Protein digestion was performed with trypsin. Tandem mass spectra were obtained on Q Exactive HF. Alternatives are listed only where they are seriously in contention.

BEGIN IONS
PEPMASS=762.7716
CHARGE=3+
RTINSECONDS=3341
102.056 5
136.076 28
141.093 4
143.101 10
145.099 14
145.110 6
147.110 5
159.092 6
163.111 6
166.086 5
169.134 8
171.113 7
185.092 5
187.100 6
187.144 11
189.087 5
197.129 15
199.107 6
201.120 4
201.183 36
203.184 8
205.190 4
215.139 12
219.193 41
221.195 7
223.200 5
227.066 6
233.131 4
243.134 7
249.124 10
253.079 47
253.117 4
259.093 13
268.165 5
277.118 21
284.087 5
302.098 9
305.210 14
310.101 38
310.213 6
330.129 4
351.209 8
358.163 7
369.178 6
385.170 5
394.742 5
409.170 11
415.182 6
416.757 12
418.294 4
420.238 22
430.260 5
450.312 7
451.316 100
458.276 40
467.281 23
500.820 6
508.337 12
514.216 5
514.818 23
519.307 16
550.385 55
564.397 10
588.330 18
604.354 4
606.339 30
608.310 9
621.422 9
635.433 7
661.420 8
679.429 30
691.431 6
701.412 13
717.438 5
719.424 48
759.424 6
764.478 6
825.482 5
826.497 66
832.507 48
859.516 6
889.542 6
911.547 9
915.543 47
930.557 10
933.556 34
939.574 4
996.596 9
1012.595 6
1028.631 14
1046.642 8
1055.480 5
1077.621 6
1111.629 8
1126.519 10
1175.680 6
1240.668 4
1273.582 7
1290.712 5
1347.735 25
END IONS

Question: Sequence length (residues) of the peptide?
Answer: The peptide is 15 residues long.

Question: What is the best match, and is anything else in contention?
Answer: (itraq8)-DVSILTIEDGIFEVK(itraq8)
Estimated probability: 0.99

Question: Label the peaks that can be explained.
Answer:
451.32	y1
826.50	y4
550.39	y2
832.51	b5
719.42	b4
915.54	b6-H2O
933.56	b6
679.43	y3
606.34	b3
1347.74	b10
420.24	b1
277.12	int(FE)
588.33	b3-H2O
519.31	b2
197.13	int(LT-H2O)
1028.63	b7-H2O
305.21	tag ion
701.41	b4-H2O
215.14	int(LT)
187.14	int(LT-CO)
249.12	int(FE-CO)
996.60	y6
302.10	int(EDG)
661.42	y3-H2O
1046.64	b7
1111.63	y7
243.13	int(IE)
358.16	int(IED)
171.11	int(GI)
415.18	int(IEDG)
691.43	a4
1175.68	b8
102.06	E immonium
1290.71	b9
284.09	int(EDG-H2O)
1240.67	y8
939.57	y5
Likely also present: (itraq8)-YEEVDDAFYMVIGK(itraq8)/3 at m/z 763.06, with y2 508.34, y3 621.42, b6 1055.48, b7 1126.52, b8 1273.58